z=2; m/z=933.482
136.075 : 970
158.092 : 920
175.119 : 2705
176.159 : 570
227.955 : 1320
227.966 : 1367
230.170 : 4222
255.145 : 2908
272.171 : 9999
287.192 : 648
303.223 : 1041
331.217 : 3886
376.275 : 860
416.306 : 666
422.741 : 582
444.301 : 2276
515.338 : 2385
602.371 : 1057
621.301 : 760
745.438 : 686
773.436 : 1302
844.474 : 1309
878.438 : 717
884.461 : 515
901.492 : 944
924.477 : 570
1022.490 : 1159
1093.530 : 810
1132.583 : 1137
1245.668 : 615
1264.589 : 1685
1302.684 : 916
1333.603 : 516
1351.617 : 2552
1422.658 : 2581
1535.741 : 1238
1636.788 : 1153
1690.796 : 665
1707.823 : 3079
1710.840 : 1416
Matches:
#1 [TMT6plex]-TLASGNAGSGSLGYEPR (0.99)
Mods: a TMT 6/10/11-plex tag on the N-terminus; Formula: C76[13C]4H129N22[15N]O28; Calculated monoisotopic mass: 1864.9482 Da; Explained intensity: 82%; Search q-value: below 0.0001; Source protein: Otefin (Ote, P20240); Protein's organism: Drosophila melanogaster; Measured neutral mass: 1864.949 Da; Order not shown by the fragments: G5-N6, G10-S11, Y14-E15
Fragment matches: y1 (175.119); y2 (272.171); y5 (621.301); y8 (878.438); y10 (1022.490); y11 (1093.530); y13 (1264.589); y14 (1351.617); y15 (1422.658); y16 (1535.741); b1 (331.217); b2 (444.301); b3 (515.338); b4 (602.371); b6 (773.436); b7 (844.474); b8 (901.492); b11 (1132.583); b12 (1245.668); b13 (1302.684); y1-NH3 (158.092); y2-NH3 (255.145); y14-H2O (1333.603); b8-NH3 (884.461); a1 (303.223); a2 (416.306); a6 (745.438); p-H2O++ (924.477); imm(Y) (136.075); cleaved tag (230.170)

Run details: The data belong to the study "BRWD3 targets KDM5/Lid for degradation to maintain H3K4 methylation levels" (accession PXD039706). Species: Drosophila melanogaster. Conditions of this sample: material: embryos; time: 18-24 h after egg laying; extract: anti-HA immunoprecipitation; mixed conditions: BRWD3-HA IP and Oregon-R control IP, 3 replicates each. Digested with trypsin. Fragmentation: HCD; instrument: Orbitrap Fusion.